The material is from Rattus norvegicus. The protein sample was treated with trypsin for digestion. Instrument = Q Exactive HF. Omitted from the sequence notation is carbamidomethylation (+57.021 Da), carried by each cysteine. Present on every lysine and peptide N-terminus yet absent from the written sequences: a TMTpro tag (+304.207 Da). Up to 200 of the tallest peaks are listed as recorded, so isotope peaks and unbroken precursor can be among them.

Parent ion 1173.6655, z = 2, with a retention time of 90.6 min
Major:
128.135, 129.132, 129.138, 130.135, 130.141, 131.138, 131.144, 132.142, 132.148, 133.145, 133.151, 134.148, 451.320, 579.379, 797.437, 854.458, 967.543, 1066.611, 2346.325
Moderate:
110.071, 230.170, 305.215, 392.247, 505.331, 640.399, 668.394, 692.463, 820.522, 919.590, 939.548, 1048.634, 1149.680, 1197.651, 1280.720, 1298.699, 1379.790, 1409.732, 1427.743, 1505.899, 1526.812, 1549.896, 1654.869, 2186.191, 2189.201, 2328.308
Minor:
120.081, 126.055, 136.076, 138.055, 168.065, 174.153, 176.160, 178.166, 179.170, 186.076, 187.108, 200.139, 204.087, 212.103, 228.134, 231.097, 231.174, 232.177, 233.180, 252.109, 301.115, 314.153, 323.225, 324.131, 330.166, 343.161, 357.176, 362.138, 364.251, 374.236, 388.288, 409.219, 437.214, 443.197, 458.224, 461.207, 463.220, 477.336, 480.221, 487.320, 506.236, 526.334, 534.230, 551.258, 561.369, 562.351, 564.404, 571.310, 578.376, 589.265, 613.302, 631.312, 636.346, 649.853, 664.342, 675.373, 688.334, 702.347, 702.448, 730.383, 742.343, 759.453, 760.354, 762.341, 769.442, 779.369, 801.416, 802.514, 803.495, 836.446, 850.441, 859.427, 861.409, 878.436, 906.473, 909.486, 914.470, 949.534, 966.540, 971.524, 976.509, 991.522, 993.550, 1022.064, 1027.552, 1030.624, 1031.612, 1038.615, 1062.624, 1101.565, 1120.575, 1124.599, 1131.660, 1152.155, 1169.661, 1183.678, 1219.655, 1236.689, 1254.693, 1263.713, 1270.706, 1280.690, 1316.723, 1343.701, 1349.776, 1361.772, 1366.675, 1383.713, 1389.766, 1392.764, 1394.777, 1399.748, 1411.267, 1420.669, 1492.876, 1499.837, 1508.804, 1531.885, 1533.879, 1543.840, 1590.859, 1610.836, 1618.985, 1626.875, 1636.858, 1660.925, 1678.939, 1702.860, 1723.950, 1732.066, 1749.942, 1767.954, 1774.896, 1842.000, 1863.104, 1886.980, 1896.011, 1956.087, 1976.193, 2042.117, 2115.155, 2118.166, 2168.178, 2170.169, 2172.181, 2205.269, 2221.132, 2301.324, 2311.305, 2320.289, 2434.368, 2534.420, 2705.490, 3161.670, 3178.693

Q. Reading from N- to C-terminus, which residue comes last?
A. The residue is lysine (K).

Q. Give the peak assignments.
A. reporter ion at 128.135, reporter ion at 129.132, reporter ion at 129.138, reporter ion at 130.135, reporter ion at 130.141, reporter ion at 131.138, reporter ion at 131.144, reporter ion at 132.142, reporter ion at 132.148, reporter ion at 133.145, reporter ion at 133.151, reporter ion at 134.148, immonium Y at 136.076, internal-VQ-CO at 200.139, internal-VQ at 228.134, internal-TE at 231.097, intact tag at 305.215, internal-TEV at 330.166, internal-EVQ at 357.176, internal-MTE at 362.138, a1 at 364.251, b1 at 392.247, y1 at 451.320, internal-TEVQ at 458.224, internal-VMTE at 461.207, internal-LYEG at 463.220, a2 at 477.336, b2-H2O at 487.320, b2 at 505.331, y2-H2O at 561.369, y2-NH3 at 562.351, y2 at 579.379, a3 at 640.399, b3 at 668.394, y3 at 692.463, a4 at 769.442, b4 at 797.437, y4-H2O at 802.514, y4-NH3 at 803.495, y4 at 820.522, b5-H2O at 836.446, b5 at 854.458, y5 at 919.590, a6 at 939.548, b6-H2O at 949.534, b6 at 967.543, y6-H2O at 1030.624, y6-NH3 at 1031.612, a7 at 1038.615, y6 at 1048.634, b7 at 1066.611, y7-H2O at 1131.660, y7 at 1149.680, a8 at 1169.661, b8 at 1197.651, a9 at 1270.706, b9-H2O at 1280.690, y8 at 1280.720, b9 at 1298.699, y9-H2O at 1361.772, y9 at 1379.790, a10 at 1399.748, b10-H2O at 1409.732, b10 at 1427.743, y10 at 1492.876, b11-H2O at 1508.804, b11 at 1526.812, y11-H2O at 1531.885, y11 at 1549.896, a12 at 1626.875, b12-H2O at 1636.858, b12 at 1654.869, y12-H2O at 1660.925, y12 at 1678.939, b13-H2O at 1749.942, b13 at 1767.954, y13 at 1842.000, b14 at 1896.011, precursor at 2346.325

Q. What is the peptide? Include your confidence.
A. SLYEGLVMTEVQIQK - 99%